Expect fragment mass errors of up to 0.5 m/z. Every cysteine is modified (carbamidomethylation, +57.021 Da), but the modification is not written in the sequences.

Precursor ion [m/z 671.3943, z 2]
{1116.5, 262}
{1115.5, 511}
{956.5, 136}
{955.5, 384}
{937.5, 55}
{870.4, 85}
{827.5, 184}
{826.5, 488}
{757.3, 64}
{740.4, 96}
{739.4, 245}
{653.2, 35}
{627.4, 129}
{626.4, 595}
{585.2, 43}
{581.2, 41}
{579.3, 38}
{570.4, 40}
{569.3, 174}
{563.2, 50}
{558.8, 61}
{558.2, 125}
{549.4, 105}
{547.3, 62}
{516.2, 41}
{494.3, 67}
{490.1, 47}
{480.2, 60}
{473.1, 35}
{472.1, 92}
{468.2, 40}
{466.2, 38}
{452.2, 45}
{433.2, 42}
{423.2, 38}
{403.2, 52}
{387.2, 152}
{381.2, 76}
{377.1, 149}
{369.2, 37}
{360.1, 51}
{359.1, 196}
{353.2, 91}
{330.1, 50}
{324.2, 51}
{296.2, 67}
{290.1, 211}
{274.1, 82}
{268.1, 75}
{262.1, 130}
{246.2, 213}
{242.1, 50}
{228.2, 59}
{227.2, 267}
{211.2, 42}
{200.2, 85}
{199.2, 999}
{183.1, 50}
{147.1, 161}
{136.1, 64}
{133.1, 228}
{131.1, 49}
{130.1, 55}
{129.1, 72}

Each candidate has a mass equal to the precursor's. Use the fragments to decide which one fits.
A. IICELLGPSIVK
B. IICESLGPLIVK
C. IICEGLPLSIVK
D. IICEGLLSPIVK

B; IICESLGPLIVK. Matching the b and y ions to the spectrum gives 10 for A, 15 for B, 10 for C and 10 for D.

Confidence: 99%
Fragment annotation: y1 147.1, y2 246.2, y5 569.3, y6 626.4, y7 739.4, y8 826.5, y9 955.5, y10 1115.5, y10^2 558.2, b2 227.2, b3 387.2, b4 516.2, b8 870.4, y1-18 129.1, y9-18 937.5, y10-18^2 549.4, b3-18 369.2, b5-18 585.2, a2 199.2, a3 or y3 359.1, y5 13C 570.4, y6 13C 627.4, y7 13C 740.4, y8 13C 827.5, y9 13C 956.5, y10 13C 1116.5